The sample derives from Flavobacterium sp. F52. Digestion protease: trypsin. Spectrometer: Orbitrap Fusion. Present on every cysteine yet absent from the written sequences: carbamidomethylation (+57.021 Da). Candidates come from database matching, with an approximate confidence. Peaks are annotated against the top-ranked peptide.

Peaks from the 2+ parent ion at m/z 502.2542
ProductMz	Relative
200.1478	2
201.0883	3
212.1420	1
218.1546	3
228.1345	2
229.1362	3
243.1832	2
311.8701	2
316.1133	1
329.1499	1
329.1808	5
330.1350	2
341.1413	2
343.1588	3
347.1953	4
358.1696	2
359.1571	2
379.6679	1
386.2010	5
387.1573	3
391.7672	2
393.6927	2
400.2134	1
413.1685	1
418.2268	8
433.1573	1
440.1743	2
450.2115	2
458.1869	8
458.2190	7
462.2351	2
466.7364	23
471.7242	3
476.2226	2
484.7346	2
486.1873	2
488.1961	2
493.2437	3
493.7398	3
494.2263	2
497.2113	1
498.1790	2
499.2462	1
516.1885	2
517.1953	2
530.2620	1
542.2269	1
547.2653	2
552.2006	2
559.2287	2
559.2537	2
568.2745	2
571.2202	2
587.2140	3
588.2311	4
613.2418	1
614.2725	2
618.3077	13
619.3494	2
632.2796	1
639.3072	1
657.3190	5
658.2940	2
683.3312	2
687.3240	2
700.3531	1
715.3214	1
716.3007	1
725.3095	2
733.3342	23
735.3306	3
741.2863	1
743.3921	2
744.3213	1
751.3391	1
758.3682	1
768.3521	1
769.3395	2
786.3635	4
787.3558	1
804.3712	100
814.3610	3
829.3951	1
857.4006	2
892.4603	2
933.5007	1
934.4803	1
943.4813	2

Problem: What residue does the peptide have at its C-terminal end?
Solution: Lysine, written K.

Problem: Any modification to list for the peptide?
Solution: No reportable modification.

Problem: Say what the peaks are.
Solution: 347.20 -> y(3) +EAK | 418.23 -> y(4) +A | 547.27 -> y(5) +E | 618.31 -> y(6) +A | 733.33 -> y(7) +D | 804.37 -> y(8) +A | 466.74 -> y(9)++ +K | 386.20 -> b(4) | 657.32 -> b(7) +AEA | 786.36 -> b(8) +E | 393.69 -> b(8)++ | 857.40 -> b(9) +A | 329.18 -> y(3)-H2O | 400.21 -> y(4)-H2O | 715.32 -> y(7)-H2O | 716.30 -> y(7)-NH3 | 358.17 -> y(7)-H2O++ | 787.36 -> y(8)-NH3 | 458.22 -> y(9)-NH3++ | 568.27 -> b(6)-H2O | 639.31 -> b(7)-H2O | 768.35 -> b(8)-H2O | 769.34 -> b(8)-NH3 | 243.18 -> a(3) | 758.37 -> a(8) | 493.24 -> parent-H2O++ | 493.74 -> parent-NH3++ | 201.09 -> internal-AE | 316.11 -> internal-DAE

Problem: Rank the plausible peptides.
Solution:
- AKADAEAEAK (confidence 99%)

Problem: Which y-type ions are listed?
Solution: y3, y4, y5, y6, y7, y8 and y9.

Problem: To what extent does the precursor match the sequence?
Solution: Theoretical m/z = 502.2564, thus error = -4.3 ppm.

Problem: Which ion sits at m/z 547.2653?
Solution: Peak at m/z 547.2653, assigned y(5): the last 5 residues (EAEAK), charge 1+.